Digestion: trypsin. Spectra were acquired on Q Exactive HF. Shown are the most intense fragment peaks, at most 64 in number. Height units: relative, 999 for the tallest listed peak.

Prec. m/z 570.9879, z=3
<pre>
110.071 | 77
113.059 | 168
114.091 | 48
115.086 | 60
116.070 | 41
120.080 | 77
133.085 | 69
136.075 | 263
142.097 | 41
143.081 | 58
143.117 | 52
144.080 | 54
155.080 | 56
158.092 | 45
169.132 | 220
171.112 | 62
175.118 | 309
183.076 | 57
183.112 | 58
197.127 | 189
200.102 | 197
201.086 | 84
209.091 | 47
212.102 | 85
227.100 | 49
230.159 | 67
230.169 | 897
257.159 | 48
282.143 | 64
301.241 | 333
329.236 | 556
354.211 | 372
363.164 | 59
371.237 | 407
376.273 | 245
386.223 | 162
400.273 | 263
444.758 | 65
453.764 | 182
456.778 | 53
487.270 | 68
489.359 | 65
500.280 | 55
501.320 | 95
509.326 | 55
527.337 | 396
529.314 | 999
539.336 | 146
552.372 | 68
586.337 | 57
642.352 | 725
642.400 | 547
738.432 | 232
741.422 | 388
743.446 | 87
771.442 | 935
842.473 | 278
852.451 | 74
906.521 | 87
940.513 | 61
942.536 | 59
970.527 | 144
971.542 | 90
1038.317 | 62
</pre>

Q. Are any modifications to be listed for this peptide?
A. The answer is yes: a TMT 6/10/11-plex tag on the N-terminus.

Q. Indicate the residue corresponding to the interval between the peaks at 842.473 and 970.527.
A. Gap: 128.054 | Match: glutamine (Q) | Residue mass: 128.059

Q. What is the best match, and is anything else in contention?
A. {"(tmt)-VAELEAQVAAEPVR": "99%"}

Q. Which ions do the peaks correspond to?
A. 175.118 y_1 +R; 371.237 y_3 +PV; 500.280 y_4 +E; 642.352 y_6 +AA; 741.422 y_7 +V; 940.513 y_9 +AQ; 329.236 b_1 +(tmt)-V; 400.273 b_2 +A; 529.314 b_3 +E; 642.400 b_4 +L; 771.442 b_5 +E; 842.473 b_6 +A; 970.527 b_7 +Q; 158.092 y_1-NH3; 257.159 y_2-NH3; 354.211 y_3-NH3; 852.451 y_8-NH3; 301.241 a_1; 501.320 a_3; 743.446 a_5; 942.536 a_7; 115.086 int(AA-CO); 143.081 int(AA); 143.117 int(VA-CO); 169.132 int(PV-CO); 171.112 int(VA); 183.076 int(AE-H2O); 197.127 int(PV); 200.102 int(AQ); 201.086 int(AE); 209.091 int(EP-H2O); 227.100 int(EP); 230.169 intact tag